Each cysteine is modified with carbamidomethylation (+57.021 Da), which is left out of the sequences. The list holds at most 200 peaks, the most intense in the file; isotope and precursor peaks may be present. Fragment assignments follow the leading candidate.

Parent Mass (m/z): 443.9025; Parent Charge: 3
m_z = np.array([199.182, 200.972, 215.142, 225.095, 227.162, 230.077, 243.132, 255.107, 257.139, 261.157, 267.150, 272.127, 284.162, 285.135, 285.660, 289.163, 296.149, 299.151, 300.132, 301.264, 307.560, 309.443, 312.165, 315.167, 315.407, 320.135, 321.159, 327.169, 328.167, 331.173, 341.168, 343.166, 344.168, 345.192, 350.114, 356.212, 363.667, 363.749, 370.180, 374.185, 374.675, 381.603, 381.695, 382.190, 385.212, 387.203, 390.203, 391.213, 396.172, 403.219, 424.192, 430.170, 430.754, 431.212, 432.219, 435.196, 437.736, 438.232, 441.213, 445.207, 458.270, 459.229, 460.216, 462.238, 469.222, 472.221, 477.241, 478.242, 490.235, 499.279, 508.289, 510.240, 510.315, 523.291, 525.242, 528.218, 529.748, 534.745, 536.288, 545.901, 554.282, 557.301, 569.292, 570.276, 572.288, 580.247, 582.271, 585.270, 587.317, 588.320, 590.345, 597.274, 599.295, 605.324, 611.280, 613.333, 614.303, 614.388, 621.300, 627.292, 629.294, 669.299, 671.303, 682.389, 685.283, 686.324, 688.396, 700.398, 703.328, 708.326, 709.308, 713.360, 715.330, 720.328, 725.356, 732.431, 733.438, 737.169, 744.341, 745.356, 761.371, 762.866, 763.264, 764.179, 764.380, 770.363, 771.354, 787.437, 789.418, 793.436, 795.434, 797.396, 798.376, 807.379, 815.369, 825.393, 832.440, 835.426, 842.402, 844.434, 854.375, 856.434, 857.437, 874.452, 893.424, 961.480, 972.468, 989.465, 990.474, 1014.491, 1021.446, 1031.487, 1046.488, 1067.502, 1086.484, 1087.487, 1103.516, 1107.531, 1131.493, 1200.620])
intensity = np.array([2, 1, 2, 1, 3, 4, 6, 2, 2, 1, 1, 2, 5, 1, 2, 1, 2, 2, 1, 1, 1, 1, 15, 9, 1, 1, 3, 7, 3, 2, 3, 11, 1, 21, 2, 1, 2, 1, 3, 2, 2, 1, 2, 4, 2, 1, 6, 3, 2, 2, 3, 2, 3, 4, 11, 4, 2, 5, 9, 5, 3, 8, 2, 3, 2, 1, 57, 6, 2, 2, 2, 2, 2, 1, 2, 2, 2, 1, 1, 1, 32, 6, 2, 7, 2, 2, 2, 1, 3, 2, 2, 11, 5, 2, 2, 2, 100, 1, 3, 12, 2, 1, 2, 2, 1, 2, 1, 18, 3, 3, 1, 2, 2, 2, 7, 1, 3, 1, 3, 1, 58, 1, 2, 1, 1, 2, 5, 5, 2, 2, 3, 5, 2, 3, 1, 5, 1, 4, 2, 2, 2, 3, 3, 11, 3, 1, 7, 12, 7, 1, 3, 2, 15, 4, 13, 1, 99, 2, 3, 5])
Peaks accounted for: y2 289.163; y3 390.203; y4 477.241; y5 614.303; y6 761.371; y7 874.452; y7++ 437.736; y8 989.465; y9 1046.488; y10 1103.516; y4-H2O 459.229; y4-NH3 460.216; y5-NH3 597.274; y6-NH3 744.341; y7-H2O 856.434; y8-NH3 972.468; y10-NH3 1086.484; b11-H2O++ 569.292; a2 199.182; precursor-NH3+++ 438.232; internal GGD 230.077; internal FH-CO 257.139; internal LF 261.157; internal FH 285.135; y4 isotope 478.242; y7-H2O isotope 857.437; y8 isotope 990.474; y10-NH3 isotope 1087.487
Call: LIGGDLFHSTNR 0.99
Molecular formula: C58H92N18O18; Monoisotopic mass: 1328.6837 Da; Error: +1.5 ppm; Share of listed intensity explained: 51%; Bonds covered: 9 of 11; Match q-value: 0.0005; Protein: TonB-dependent siderophore receptor (Fjoh_4221, A5FC34); Position in protein: 453-464; Species: Flavobacterium johnsoniae; Observed mass: 1328.686 Da; Residues whose order the peaks leave open: N11-R12

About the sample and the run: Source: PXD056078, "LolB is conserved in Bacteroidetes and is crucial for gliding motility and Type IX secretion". Species of origin: Flavobacterium johnsoniae. Digested with trypsin. The experiment used timsTOF Pro as its mass spectrometer.